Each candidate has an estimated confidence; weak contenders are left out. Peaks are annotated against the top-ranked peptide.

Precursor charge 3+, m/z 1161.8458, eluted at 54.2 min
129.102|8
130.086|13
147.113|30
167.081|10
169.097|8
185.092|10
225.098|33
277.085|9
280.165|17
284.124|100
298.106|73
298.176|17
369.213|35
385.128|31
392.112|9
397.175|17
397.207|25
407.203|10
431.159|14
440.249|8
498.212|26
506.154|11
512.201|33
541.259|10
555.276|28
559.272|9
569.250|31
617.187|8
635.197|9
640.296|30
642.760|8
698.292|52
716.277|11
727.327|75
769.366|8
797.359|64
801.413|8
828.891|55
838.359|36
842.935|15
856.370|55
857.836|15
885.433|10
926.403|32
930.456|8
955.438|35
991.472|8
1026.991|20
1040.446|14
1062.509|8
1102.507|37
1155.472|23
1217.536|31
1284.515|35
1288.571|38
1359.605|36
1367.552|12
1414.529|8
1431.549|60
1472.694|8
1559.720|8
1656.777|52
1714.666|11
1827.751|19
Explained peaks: internal-PAD = 284.124; y_6+ = 727.327; y_2+ = 298.106; b_7+ = 797.359; b_12+ = 1431.549; y_7+ = 856.370; y_15++ = 828.891; y_15+ = 1656.777; b_6+ = 698.292; y_11+ = 1288.571; y_9+ = 1102.507; y_7-H2O+ = 838.359; y_12+ = 1359.605; y_8+ = 955.438; internal-PSLA = 369.213; b_11+ = 1284.515; b_2+ = 225.098; y_4+ = 512.201; b_8+ = 926.403; b_5+ = 569.250; b_3+ = 385.128; y_10+ = 1217.536; y_5+ = 640.296; y_1+ = 147.113; internal-PSLAAD = 555.276; b_4+ = 498.212; internal-PADL = 397.207; b_10+ = 1155.472; y_19++ = 1026.991; b_16+ = 1827.751; y_3+ = 397.175; internal-LPS-H2O = 280.165; internal-LPS = 298.176; b_15++ = 857.836; b_9+ = 1040.446; internal-M(+15.99)PAD = 431.159; y_1-NH3+ = 130.086; b_12-CH4SO+ = 1367.552; b_15+ = 1714.666; b_12++ = 716.277; internal-NDEM(+15.99) = 506.154; internal-PS-H2O = 167.081; internal-PS = 185.092; y_16++ = 885.433; internal-DEM(+15.99) = 392.112; internal-EM(+15.99) = 277.085; internal-PA = 169.097; a_7+ = 769.366; internal-PSLAA = 440.249; b_12-NH3+ = 1414.529; y_14+ = 1559.720; b_11++ = 642.760; y_1-H2O+ = 129.102; y_13+ = 1472.694
Proposed sequence: SHC(+57.02)IAEVENDEM(+15.99)PADLPSLAADFVESKDVC(+47.98)K (fairly high)
PTMs: carbamidomethylation on C3, oxidation on M12 and trioxidation on C30
Molecular formula: C144H227N37O57S3
Calculated mass: 3482.5164 Da
Matched intensity: 94%
Protein match: Albumin (ALB, P02768)
Species: Homo sapiens
Measured neutral mass: 3482.516 Da

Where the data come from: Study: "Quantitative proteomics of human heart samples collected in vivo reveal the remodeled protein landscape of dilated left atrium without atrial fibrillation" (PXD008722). Origin (species): Homo sapiens. The protease here was trypsin. Mass spectrometer Q Exactive, fragmentation HCD.